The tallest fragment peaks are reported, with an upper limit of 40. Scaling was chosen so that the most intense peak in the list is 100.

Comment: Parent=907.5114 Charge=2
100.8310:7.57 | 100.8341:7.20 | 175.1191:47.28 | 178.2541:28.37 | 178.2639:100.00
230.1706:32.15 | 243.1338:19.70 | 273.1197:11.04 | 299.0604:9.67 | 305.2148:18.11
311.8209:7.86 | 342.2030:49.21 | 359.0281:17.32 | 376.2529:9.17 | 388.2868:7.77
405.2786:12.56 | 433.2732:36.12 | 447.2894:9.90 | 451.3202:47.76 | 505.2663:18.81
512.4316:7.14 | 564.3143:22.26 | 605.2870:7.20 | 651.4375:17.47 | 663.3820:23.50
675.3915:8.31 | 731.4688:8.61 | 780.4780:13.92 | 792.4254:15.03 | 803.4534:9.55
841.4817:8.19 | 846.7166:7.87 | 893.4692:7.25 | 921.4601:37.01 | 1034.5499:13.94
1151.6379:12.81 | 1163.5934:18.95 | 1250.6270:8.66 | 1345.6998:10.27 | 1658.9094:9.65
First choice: (tmtpro)-QMVEEIESLK(tmtpro) (prob. 90%)
Theoretical neutral mass: 1813.0152 Da | Mass error: -3.8 ppm | Protein's organism: Mus musculus | Precursor neutral mass: 1813.008 Da
Annotation:
y1 451.32
y3 651.44
y4 780.48
y5(2+) 447.29
y7 1151.64
b1 433.27
b2 564.31
b3 663.38
b4 792.43
b5 921.46
b6 1034.55
b7 1163.59
b8 1250.63
b9-H2O 1345.70
a1 405.28
a5 893.47
intact tag 305.21

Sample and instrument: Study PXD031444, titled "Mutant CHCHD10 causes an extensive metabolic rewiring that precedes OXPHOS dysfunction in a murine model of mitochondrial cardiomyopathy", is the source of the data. The sample is from Mus musculus. Conditions of this sample: material: heart. Digested with trypsin. Recorded with HCD fragmentation (instrument: Orbitrap Fusion Lumos).